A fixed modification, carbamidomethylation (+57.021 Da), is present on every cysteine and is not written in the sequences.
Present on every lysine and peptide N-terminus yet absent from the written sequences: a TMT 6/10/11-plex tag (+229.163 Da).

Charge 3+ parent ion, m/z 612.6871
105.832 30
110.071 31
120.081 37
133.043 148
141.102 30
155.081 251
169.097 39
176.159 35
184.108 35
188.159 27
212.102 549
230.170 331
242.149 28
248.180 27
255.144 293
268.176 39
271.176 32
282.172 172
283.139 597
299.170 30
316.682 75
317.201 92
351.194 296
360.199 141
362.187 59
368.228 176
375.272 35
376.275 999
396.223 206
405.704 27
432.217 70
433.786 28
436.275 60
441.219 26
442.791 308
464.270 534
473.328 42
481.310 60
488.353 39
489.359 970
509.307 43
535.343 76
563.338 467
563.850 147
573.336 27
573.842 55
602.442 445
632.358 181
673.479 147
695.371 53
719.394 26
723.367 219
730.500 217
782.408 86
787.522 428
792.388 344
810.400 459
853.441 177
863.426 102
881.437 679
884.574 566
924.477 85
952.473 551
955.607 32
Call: SFVCSAAPGGALLK
Match probability: 99%
Formula: C77[13C]8H140N18[15N]2O22S
Precursor mass error: +0.8 ppm
Share of listed intensity explained: 82%
Cleavages seen: 13 of 13
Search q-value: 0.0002
Neutral mass: 1835.039 Da
Order not shown by the fragments: none
What each peak is: 120.081 imm(F), 133.043 imm(C(cam)), 141.102 int. AP-CO, 155.081 int. PG, 169.097 int. AP, 212.102 int. PGG, 230.170 tag ion, 242.149 int. GAL, 283.139 int. APGG, 299.170 int. GGAL, 317.201 b1, 376.275 y1, 396.223 int. PGGAL, 436.275 a2, 442.791 y7(2+), 464.270 b2, 489.359 y2, 509.307 int. PGGALL, 535.343 a3, 563.338 b3, 602.442 y3, 673.479 y4, 695.371 a4, 723.367 b4, 730.500 y5, 782.408 a5, 787.522 y6, 792.388 b5-H2O, 810.400 b5, 853.441 a6, 863.426 b6-H2O, 881.437 b6, 884.574 y7, 924.477 a7, 952.473 b7, 955.607 y8

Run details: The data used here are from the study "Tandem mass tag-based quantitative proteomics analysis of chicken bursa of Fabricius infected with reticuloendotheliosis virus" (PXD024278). Derived from Gallus gallus. The study examines how reticuloendotheliosis virus infection changes the proteome of the chicken bursa of Fabricius over time. Uninfected control chickens were compared with chickens 7, 14, 21 and 28 days after intraperitoneal infection, three chickens per group, using TMT labelling with all groups pooled in each multiplexed set. Bursa ground in liquid nitrogen, TCA/acetone precipitation, SDS lysis, trypsin digestion, TMT labelling and pooling, high-pH reversed-phase fractionation into 6 fractions; nanoLC (EASY-nLC 1000) Q Exactive Plus DDA. Sample conditions: strain: specific-pathogen-free chicken; material: bursa of Fabricius; fraction: 5. The proteins had been digested by trypsin. Which instrument and fragmentation? Q Exactive Plus and HCD.